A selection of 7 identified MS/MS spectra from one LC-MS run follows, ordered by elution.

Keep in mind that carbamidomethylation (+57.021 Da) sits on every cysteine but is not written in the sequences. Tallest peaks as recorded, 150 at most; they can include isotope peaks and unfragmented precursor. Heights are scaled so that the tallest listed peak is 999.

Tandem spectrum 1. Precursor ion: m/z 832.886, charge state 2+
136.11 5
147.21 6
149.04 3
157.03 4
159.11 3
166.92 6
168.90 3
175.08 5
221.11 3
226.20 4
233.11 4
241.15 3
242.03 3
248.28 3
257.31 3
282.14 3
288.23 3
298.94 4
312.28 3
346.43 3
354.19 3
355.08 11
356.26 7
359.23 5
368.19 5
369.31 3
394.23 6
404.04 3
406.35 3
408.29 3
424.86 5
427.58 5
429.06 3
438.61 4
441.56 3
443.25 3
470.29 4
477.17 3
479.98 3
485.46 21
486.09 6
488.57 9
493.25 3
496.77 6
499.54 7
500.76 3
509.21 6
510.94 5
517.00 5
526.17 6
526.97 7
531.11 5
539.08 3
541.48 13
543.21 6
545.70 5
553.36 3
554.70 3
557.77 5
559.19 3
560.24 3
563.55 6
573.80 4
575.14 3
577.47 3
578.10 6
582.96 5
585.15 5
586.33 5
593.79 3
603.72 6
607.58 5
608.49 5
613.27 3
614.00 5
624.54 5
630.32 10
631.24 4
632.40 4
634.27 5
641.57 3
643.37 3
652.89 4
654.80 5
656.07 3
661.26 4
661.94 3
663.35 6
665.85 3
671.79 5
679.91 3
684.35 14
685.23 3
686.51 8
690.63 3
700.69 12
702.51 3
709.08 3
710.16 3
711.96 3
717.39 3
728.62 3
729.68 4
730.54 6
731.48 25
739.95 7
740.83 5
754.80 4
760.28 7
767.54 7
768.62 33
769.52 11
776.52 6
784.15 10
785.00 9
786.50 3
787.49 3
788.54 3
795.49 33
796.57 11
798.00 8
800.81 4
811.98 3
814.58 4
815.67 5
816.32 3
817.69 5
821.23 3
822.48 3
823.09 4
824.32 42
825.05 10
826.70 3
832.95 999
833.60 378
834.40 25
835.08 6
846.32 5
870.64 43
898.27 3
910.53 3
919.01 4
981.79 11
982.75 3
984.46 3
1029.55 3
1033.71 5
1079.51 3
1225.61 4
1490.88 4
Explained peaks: 175.08 is y1 +R, 346.43 is y3 +GN, 632.40 is y6 +TAN, 795.49 is y7 +Y, 910.53 is y8 +D, 1225.61 is y11 +EDA, 739.95 is y13²⁺ +PR, 684.35 is b6, 870.64 is b8 +AD, 1033.71 is b9 +Y, 1490.88 is b14, 1079.51 is y10-NH3, 541.48 is a5, 824.32 is p-H2O²⁺, 136.11 is immonium Y, 685.23 is b6 isotope, 796.57 is y7 isotope
Sequences that fit:
- SVPREDADYTANGNR - 99%
Bonds covered: 8 of 14
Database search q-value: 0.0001
Observed mass: 1663.757 Da

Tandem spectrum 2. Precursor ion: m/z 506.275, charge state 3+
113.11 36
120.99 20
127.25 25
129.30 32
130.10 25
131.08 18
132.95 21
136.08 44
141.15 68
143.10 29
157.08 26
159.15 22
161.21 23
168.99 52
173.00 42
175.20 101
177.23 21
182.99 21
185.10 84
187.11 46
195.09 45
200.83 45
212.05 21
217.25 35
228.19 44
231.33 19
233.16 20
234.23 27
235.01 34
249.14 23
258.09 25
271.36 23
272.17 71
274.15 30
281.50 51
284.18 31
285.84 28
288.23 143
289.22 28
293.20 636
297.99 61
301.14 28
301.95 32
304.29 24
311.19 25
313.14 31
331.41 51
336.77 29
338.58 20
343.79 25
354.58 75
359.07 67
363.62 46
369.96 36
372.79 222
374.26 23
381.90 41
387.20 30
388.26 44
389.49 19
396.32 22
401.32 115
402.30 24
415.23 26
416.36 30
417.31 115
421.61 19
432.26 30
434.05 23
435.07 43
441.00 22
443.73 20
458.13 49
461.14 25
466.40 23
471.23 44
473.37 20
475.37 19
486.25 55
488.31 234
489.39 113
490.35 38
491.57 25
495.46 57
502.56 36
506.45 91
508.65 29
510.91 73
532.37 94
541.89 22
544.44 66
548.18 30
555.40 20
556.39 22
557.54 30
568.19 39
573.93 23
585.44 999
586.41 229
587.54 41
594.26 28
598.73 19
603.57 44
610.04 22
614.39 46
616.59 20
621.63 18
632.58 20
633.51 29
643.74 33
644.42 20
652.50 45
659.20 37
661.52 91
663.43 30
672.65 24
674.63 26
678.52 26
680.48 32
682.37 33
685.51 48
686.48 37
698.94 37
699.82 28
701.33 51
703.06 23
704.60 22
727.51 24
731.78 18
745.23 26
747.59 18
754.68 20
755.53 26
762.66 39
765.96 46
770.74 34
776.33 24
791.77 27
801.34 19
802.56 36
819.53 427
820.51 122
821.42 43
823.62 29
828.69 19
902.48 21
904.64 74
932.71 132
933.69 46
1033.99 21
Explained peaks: 175.20 is y1 +R, 288.23 is y2 +L, 488.31 is y4 +AE, 585.44 is y5 +P, 293.20 is y5²⁺, 755.53 is y7 +GL, 304.29 is b2 +RF, 532.37 is b4 +LD, 661.52 is b5 +E, 819.53 is b7 +TG, 932.71 is b8 +L, 372.79 is b6-H2O²⁺, 401.32 is b7-H2O²⁺, 417.31 is y3 or b3, 586.41 is y5 isotope, 820.51 is b7 isotope, 933.69 is b8 isotope
Sequences that fit:
- RFLDETGLPAELR - 99%
Bonds covered: 9 of 12
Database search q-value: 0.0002
Observed mass: 1515.803 Da

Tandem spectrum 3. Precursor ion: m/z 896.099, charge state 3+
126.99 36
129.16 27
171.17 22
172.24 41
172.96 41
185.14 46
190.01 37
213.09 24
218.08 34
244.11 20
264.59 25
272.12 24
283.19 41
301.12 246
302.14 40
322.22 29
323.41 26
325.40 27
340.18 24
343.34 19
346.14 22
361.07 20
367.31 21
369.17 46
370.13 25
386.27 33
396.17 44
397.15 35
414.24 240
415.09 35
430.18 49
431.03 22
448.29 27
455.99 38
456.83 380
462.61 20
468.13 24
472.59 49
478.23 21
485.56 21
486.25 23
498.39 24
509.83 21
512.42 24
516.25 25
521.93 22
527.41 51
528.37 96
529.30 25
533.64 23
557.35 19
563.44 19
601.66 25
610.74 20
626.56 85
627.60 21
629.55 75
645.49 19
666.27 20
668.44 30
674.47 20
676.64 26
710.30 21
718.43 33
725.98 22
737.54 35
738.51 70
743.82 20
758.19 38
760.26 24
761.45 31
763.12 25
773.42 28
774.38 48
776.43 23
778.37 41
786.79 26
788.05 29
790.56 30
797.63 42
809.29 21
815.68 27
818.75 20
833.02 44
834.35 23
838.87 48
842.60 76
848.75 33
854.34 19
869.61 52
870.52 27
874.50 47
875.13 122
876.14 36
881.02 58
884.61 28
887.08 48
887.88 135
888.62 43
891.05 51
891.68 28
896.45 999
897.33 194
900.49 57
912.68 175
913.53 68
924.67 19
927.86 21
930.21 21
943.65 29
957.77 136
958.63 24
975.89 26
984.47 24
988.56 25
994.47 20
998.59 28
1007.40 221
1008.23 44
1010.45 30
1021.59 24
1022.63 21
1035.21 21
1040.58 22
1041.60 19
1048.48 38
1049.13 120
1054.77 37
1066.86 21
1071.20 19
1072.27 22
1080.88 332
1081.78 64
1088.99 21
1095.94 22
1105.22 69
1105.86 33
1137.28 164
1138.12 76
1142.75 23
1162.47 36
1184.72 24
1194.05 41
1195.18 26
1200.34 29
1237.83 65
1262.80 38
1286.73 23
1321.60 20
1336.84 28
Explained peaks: 528.37 is y4, 629.55 is y5 +T, 912.68 is y8 +PGE, 456.83 is y8²⁺, 626.56 is y11²⁺ +PLE, 778.37 is y13²⁺ +RF, 842.60 is y14²⁺ +E, 957.77 is y16²⁺ +DD, 1007.40 is y17²⁺ +V, 1080.88 is y18²⁺ +M(+15.99), 1137.28 is y19²⁺ +I, 1194.05 is y20²⁺ +L, 172.96 is b2 +DG, 301.12 is b3 +Q, 414.24 is b4 +L, 527.41 is b5 +I, 674.47 is b6 +M(+15.99), 773.42 is b7 +V, 718.43 is b12²⁺, 887.88 is b15²⁺ +PLE, 283.19 is b3-H2O, 396.17 is b4-H2O, 386.27 is a4, 415.09 is b4 isotope, 529.30 is y4 isotope, 913.53 is y8 isotope
Sequences that fit:
- DGQLIM(+15.99)VDDERFPLEPGETPQQR - 99%
Bonds covered: 12 of 22
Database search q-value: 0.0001
Source protein: Sulfate adenylyltransferase subunit 2 (cysD, A9W4X2)
Protein's organism: Methylorubrum extorquens
Observed mass: 2685.275 Da

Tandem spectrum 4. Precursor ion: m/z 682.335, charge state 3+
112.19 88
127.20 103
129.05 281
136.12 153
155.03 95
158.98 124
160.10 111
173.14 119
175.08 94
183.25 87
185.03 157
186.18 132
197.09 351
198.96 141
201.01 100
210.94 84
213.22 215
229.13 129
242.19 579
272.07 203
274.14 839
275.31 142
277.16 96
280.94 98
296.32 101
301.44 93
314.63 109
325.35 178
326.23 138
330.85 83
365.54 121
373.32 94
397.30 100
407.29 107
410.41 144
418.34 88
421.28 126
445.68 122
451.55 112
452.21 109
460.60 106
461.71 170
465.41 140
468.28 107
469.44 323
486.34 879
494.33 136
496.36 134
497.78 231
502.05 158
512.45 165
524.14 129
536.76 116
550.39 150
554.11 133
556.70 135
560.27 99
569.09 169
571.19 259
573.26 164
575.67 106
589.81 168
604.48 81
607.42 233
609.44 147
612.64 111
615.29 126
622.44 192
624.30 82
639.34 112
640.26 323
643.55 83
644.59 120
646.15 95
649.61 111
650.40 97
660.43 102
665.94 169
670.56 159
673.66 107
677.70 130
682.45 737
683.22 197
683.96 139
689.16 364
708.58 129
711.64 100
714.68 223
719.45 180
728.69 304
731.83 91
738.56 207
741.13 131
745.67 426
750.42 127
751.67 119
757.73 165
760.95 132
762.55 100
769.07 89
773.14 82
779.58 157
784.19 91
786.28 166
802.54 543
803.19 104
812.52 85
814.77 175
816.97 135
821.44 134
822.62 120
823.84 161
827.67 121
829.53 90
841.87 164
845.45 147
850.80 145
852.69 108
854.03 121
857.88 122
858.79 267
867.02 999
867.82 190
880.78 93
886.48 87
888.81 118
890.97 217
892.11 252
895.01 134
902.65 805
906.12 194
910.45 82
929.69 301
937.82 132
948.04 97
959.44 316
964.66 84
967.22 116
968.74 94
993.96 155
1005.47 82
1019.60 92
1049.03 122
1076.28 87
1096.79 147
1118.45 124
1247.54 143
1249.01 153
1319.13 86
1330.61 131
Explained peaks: 175.08 is y1 +R, 274.14 is y2 +V, 486.34 is y4 +PD, 845.45 is y7 +EDD, 615.29 is y10²⁺ +RLD, 689.16 is y11²⁺ +F, 745.67 is y12²⁺ +L, 802.54 is y13²⁺ +N, 867.02 is y14²⁺ +E, 902.65 is y15²⁺ +A, 959.44 is y16²⁺ +L, 129.05 is b2 +AG, 242.19 is b3 +L, 886.48 is b16²⁺
Sequences that fit:
- AGLAENLFRLDEDDPDVR - 99%
Bonds covered: 11 of 17
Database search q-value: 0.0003
Observed mass: 2043.983 Da

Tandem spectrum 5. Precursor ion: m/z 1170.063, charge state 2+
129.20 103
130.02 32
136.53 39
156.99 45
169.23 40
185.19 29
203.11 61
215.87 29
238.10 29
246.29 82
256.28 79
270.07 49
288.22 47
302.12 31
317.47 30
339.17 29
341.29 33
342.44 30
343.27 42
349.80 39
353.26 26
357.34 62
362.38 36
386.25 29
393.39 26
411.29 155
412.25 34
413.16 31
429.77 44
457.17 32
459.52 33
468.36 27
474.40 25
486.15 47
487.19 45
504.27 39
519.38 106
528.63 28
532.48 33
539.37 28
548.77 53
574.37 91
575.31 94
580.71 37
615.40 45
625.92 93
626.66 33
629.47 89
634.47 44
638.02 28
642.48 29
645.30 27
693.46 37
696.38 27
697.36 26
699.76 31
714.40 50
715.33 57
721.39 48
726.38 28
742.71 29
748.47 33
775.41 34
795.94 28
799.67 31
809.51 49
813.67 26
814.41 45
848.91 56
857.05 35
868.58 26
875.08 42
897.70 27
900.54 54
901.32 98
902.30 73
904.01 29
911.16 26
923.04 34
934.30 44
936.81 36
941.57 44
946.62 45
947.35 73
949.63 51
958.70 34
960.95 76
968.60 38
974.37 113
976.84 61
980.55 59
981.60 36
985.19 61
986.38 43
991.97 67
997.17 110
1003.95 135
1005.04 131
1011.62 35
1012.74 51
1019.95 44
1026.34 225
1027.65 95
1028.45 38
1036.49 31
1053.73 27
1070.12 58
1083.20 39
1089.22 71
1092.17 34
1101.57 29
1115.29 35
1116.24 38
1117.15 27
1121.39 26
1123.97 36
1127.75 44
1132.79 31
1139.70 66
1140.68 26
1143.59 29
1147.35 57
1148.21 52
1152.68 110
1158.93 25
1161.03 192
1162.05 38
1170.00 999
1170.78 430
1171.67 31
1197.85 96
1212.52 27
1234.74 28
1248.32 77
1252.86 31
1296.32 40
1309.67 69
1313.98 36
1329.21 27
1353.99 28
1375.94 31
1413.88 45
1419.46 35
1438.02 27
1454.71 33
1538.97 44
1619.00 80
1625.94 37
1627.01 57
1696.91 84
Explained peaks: 246.29 is y2 +AR, 519.38 is y5 +GTD, 634.47 is y6 +D, 721.39 is y7 +S, 868.58 is y8 +F, 1139.70 is y11 +LSA, 1252.86 is y12 +L, 1309.67 is y13 +G, 1538.97 is y15 +TQ, 1625.94 is y16 +S, 813.67 is y16²⁺, 1696.91 is y17 +A, 941.57 is y19²⁺ +NA, 185.19 is b2 +SP, 256.28 is b3 +A, 357.34 is b4 +T, 714.40 is b8, 1619.00 is b17, 343.27 is y3-H2O, 1234.74 is y12-H2O, 696.38 is b8-H2O, 615.40 is a7, 1161.03 is p-H2O²⁺, 1140.68 is y11 isotope
Sequences that fit:
- SPATTNAASTQGLLSAFSDGTDAR - 99%
Bonds covered: 15 of 23
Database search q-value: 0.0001
Observed mass: 2338.111 Da

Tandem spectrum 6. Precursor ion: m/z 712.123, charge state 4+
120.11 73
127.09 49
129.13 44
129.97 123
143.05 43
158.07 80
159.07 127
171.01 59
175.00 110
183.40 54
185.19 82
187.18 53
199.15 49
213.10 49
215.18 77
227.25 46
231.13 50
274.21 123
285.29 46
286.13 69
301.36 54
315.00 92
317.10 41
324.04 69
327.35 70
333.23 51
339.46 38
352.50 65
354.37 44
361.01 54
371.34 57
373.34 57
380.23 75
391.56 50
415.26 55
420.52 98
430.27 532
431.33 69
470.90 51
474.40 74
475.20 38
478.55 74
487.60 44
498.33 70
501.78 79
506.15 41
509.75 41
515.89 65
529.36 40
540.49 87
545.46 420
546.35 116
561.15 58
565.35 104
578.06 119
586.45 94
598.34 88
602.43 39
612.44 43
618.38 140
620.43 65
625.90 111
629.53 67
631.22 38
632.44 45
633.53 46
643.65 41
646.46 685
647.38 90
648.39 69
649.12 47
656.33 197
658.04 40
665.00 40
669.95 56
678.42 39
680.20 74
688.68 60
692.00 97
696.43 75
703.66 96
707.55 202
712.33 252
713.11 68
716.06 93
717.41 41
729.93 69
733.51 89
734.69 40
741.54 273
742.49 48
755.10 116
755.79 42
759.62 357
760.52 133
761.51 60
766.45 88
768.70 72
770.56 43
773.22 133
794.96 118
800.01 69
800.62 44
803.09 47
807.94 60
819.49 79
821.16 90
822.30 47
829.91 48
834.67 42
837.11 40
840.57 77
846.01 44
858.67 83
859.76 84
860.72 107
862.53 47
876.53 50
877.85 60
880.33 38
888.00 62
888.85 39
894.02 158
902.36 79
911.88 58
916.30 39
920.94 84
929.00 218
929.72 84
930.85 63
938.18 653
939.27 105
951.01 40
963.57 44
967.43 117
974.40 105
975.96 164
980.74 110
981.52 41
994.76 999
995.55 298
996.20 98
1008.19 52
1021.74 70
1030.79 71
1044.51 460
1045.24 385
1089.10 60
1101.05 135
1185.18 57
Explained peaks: 175.00 is y1 +R, 274.21 is y2 +V, 373.34 is y3 +V, 430.27 is y4 +G, 545.46 is y5 +D, 646.46 is y6 +T, 759.62 is y7 +L, 858.67 is y8 +V, 185.19 is b2 +AL, 938.18 is b16²⁺, 625.90 is b16³⁺, 994.76 is b17²⁺ +L, 1044.51 is b18²⁺ +V, 1101.05 is b19²⁺ +L, 741.54 is y7-H2O, 821.16 is b14-H2O²⁺, 159.07 is immonium W, 431.33 is y4 isotope, 546.35 is y5 isotope, 647.38 is y6 isotope, 760.52 is y7 isotope
Sequences that fit:
- ALTRDETWTELERGDTLVLTDGVVR - 90%
Bonds covered: 10 of 24
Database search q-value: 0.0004
Observed mass: 2844.463 Da

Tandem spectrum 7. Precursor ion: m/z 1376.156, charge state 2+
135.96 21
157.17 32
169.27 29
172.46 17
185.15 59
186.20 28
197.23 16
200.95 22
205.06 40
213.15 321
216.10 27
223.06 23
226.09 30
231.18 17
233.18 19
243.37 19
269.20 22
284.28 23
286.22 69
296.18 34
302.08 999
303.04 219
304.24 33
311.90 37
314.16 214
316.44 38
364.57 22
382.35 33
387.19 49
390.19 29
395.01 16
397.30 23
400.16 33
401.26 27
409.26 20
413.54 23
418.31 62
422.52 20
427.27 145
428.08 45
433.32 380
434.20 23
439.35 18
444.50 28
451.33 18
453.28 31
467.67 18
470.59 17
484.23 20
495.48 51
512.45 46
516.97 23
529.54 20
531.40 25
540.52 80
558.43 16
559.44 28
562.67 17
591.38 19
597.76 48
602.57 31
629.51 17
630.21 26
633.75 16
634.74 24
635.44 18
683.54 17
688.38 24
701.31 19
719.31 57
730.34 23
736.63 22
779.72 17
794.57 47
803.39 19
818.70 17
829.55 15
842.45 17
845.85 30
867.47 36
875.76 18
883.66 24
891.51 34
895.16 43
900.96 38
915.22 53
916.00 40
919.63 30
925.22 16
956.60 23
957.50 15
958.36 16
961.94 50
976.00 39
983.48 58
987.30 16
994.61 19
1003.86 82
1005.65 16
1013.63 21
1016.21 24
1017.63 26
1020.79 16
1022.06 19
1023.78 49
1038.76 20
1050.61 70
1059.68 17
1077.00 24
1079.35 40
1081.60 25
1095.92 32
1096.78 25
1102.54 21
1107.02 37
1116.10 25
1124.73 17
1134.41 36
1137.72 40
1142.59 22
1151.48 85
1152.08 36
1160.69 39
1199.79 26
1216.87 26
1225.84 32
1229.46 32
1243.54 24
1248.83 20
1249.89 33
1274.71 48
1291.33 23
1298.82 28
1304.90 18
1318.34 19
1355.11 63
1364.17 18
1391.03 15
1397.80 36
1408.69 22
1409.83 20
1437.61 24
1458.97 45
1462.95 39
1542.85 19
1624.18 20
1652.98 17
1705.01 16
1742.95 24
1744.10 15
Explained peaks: 205.06 is y2 +DA, 302.08 is y3 +P, 433.32 is y4 +M, 719.31 is y7 +QSA, 185.15 is b2 +LA, 314.16 is b3 +E, 427.27 is b4 +L, 540.52 is b5 +L, 296.18 is b3-H2O, 409.26 is b4-H2O, 157.17 is a2, 286.22 is a3, 512.45 is a5, 1151.48 is b21-NH3²⁺ or b21-H2O²⁺, 428.08 is b4 isotope, 434.20 is y4 isotope
Sequences that fit:
- LAELLGYDEEDLSSDRLIQSAMPDA - 90%
Bonds covered: 8 of 24
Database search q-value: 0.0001
Source protein: RNA polymerase sigma factor (ecfG, A0A1S1P3C6)
Protein's organism: Methylorubrum extorquens
Observed mass: 2750.297 Da

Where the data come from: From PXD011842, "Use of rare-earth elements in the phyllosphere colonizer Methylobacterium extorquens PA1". Source species: Methylorubrum extorquens PA1. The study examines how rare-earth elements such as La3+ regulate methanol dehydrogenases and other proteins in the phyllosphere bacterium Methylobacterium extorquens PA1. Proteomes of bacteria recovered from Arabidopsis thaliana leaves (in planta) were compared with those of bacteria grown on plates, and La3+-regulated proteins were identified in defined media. The sample: strain: PA1; material: bacterial cells. Cleavage enzyme: trypsin. Acquisition: HCD on Orbitrap Fusion. Low-resolution MS/MS; allow 0.5 m/z on fragment masses.